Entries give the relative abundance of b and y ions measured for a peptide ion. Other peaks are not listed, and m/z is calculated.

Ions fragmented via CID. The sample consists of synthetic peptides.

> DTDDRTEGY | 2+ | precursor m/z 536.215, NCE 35
(182.081 26) [y1] (217.082 29) [b2] (239.103 23) [y2]
(302.122 2) [b5²⁺] (313.151 1) [y5²⁺] (332.109 2) [b3]
(352.646 1) [b6²⁺] (368.145 5) [y3] (417.167 2) [b7²⁺]
(428.178 37) [y7²⁺] (445.678 34) [b8²⁺] (447.136 8) [b4]
(469.193 15) [y4] (478.701 12) [y8²⁺] (603.237 9) [b5]
(625.294 14) [y5] (704.285 9) [b6] (740.321 7) [y6]
(833.327 36) [b7] (855.348 100) [y7] (890.349 45) [b8]
(956.396 1) [y8]

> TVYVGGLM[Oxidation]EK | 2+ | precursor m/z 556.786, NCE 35
(201.123 21) [b2] (276.155 1) [y2] (297.152 1) [y5²⁺]
(325.663 1) [y6²⁺] (364.187 22) [b3] (375.197 1) [y7²⁺]
(423.191 5) [y3] (456.728 56) [y8²⁺] (463.255 21) [b4]
(506.263 1) [y9²⁺] (520.277 7) [b5] (536.275 3) [y4]
(577.298 1) [b6] (593.296 14) [y5] (650.318 58) [y6]
(690.382 3) [b7] (749.386 25) [y7] (837.417 1) [b8]
(912.450 100) [y8] (966.460 2) [b9] (1011.518 1) [y9]

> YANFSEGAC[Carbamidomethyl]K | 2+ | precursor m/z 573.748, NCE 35
(235.108 28) [b2] (307.143 10) [y2] (349.151 19) [b3]
(378.181 6) [y3] (435.202 28) [y4] (456.698 17) [y8²⁺]
(492.216 3) [y9²⁺] (496.219 21) [b4] (564.245 46) [y5]
(583.251 3) [b5] (651.277 77) [y6] (712.294 5) [b6]
(769.315 2) [b7] (798.345 47) [y7] (840.352 4) [b8]
(912.388 100) [y8] (983.425 13) [y9] (1000.383 7) [b9]

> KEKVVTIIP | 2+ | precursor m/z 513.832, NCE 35
(229.155 5) [y2] (243.158 1) [b4²⁺] (258.145 1) [b2]
(292.692 1) [b5²⁺] (342.239 3) [y3] (343.216 1) [b6²⁺]
(385.263 1) [y7²⁺] (386.240 1) [b3] (399.758 7) [b7²⁺]
(443.286 8) [y4] (449.784 2) [y8²⁺] (456.300 100) [b8²⁺]
(485.308 10) [b4] (542.355 1) [y5] (584.377 4) [b5]
(641.423 1) [y6] (685.424 2) [b6] (769.518 1) [y7]
(798.508 12) [b7] (898.561 3) [y8] (911.592 46) [b8]

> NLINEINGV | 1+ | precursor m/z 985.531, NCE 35
(289.151 1) [y3] (341.218 10) [b3] (402.235 4) [y4]
(455.261 9) [b4] (531.277 8) [y5] (584.304 72) [b5]
(645.320 62) [y6] (697.388 100) [b6] (758.404 29) [y7]
(811.431 51) [b7] (868.452 53) [b8] (871.488 6) [y8]

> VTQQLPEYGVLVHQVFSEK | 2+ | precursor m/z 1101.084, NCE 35
(329.182 1) [b3] (363.187 1) [y3] (457.241 3) [b4]
(510.256 5) [y4] (570.325 8) [b5] (593.335 1) [y10²⁺]
(609.324 3) [y5] (667.377 1) [b6] (703.377 1) [y12²⁺]
(737.383 5) [y6] (796.420 1) [b7] (816.425 9) [y14²⁺]
(846.459 1) [b15²⁺] (872.967 5) [y15²⁺] (874.442 21) [y7]
(936.996 3) [y16²⁺] (959.483 5) [b8] (973.510 10) [y8]
(1001.026 3) [y17²⁺] (1016.505 2) [b9] (1028.031 3) [b18²⁺]
(1051.549 6) [y18²⁺] (1086.594 13) [y9] (1115.573 2) [b10]
(1185.663 4) [y10] (1228.657 4) [b11] (1242.684 20) [y11]
(1327.726 5) [b12] (1405.747 9) [y12] (1464.785 6) [b13]
(1534.790 3) [y13] (1592.843 4) [b14] (1631.843 100) [y14]
(1691.911 7) [b15] (1744.927 7) [y15] (1838.980 4) [b16]
(1872.985 1) [y16] (1926.012 1) [b17]